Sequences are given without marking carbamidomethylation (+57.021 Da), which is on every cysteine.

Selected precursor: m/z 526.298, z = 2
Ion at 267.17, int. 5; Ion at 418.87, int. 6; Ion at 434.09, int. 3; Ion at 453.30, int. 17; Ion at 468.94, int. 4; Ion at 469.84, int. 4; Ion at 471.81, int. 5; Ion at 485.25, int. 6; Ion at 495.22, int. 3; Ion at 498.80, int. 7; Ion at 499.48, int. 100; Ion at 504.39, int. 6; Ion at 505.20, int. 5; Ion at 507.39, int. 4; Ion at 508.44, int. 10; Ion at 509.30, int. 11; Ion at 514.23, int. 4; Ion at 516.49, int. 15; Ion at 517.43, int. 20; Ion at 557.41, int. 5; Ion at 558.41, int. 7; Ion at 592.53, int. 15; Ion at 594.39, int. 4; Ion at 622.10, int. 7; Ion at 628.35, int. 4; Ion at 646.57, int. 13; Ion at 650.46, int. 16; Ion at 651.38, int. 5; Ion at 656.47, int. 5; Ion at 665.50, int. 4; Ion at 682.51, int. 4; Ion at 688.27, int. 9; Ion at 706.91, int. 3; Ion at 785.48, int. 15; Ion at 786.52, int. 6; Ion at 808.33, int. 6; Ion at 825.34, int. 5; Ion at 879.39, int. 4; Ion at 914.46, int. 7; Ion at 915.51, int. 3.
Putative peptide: HEEVVALVR (90%)
Matched intensity: 20%
Backbone bonds with an ion: 6 of 8
Neutral mass: 1050.581 Da
Residues whose order the peaks leave open: L7-R9
Matched peaks:
Ion at 267.17, int. 5 b(2); Ion at 418.87, int. 6 unassigned; Ion at 434.09, int. 3 unassigned; Ion at 453.30, int. 17 unassigned; Ion at 468.94, int. 4 unassigned; Ion at 469.84, int. 4 unassigned; Ion at 471.81, int. 5 unassigned; Ion at 485.25, int. 6 unassigned; Ion at 495.22, int. 3 b(4); Ion at 498.80, int. 7 unassigned; Ion at 499.48, int. 100 unassigned; Ion at 504.39, int. 6 unassigned; Ion at 505.20, int. 5 unassigned; Ion at 507.39, int. 4 unassigned; Ion at 508.44, int. 10 unassigned; Ion at 509.30, int. 11 unassigned; Ion at 514.23, int. 4 unassigned; Ion at 516.49, int. 15 unassigned; Ion at 517.43, int. 20 precursor-H2O^2+; Ion at 557.41, int. 5 y(5); Ion at 558.41, int. 7 unassigned; Ion at 592.53, int. 15 unassigned; Ion at 594.39, int. 4 b(5); Ion at 622.10, int. 7 unassigned; Ion at 628.35, int. 4 unassigned; Ion at 646.57, int. 13 unassigned; Ion at 650.46, int. 16 unassigned; Ion at 651.38, int. 5 unassigned; Ion at 656.47, int. 5 y(6); Ion at 665.50, int. 4 b(6); Ion at 682.51, int. 4 unassigned; Ion at 688.27, int. 9 unassigned; Ion at 706.91, int. 3 unassigned; Ion at 785.48, int. 15 y(7); Ion at 786.52, int. 6 y(7) M+1; Ion at 808.33, int. 6 unassigned; Ion at 825.34, int. 5 unassigned; Ion at 879.39, int. 4 unassigned; Ion at 914.46, int. 7 y(8); Ion at 915.51, int. 3 y(8) M+1.

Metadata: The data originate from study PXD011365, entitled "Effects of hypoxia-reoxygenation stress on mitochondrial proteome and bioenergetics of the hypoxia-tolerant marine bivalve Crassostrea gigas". Taxonomy: Magallana gigas. Sample conditions: material: gill mitochondria; extract: phosphoprotein-enriched mitochondrial proteins. Proteins were digested with trypsin. The fragment scans are low resolution (about ±0.5 m/z).